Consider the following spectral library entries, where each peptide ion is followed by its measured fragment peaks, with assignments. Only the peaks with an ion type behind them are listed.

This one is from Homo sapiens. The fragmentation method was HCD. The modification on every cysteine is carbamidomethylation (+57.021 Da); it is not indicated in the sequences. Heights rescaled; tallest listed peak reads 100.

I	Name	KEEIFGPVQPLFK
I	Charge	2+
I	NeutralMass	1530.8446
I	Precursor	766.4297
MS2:
picco 120.080: 15 F immonium
picco 129.102: 61 y1-18
picco 130.086: 10 y1-17
picco 147.113: 15 y1
picco 169.133: 9 PV-28 internal
picco 183.149: 16 PL-28 internal
picco 197.128: 7 PV internal
picco 211.143: 18 PL internal
picco 240.133: 26 b2-18
picco 258.144: 15 b2
picco 259.092: 8 EE internal
picco 276.170: 10 y2-18
picco 294.181: 40 y2
picco 325.187: 7 PVQ internal
picco 358.211: 15 PLF internal
picco 369.177: 11 b3-18
picco 370.161: 8 b3-17
picco 382.207: 10 GPVQ internal
picco 387.185: 10 b3
picco 401.216: 8 b7^2
picco 472.276: 14 a4
picco 500.268: 13 b4
picco 504.317: 100 y4
picco 615.347: 12 y5-17
picco 647.347: 9 b5
picco 704.361: 20 b6
picco 828.496: 20 y7
picco 885.534: 32 y8
picco 900.497: 11 b8
picco 1028.562: 20 b9
ID confidence: 99%

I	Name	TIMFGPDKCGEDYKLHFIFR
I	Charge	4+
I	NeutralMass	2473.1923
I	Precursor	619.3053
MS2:
picco 175.119: 6 y1
picco 187.144: 100 a2
picco 215.139: 27 b2
picco 251.121: 20 MF-28 internal
picco 270.108: 5 GPD internal
picco 279.116: 5 MF internal
picco 292.165: 5 YK internal
picco 322.186: 4 y2
picco 341.182: 4 PDK internal
picco 360.202: 6 y5^2
picco 398.206: 4 GPDK internal
picco 435.270: 6 y3
picco 562.323: 9 y8^2
picco 582.341: 21 y4
picco 661.319: 5 y16^3
picco 661.657: 8 y16^3+i
picco 719.398: 29 y5
picco 754.026: 5 y18^3
picco 792.882: 5 y12^2
picco 832.482: 21 y6
picco 960.581: 4 y7
ID confidence: 99%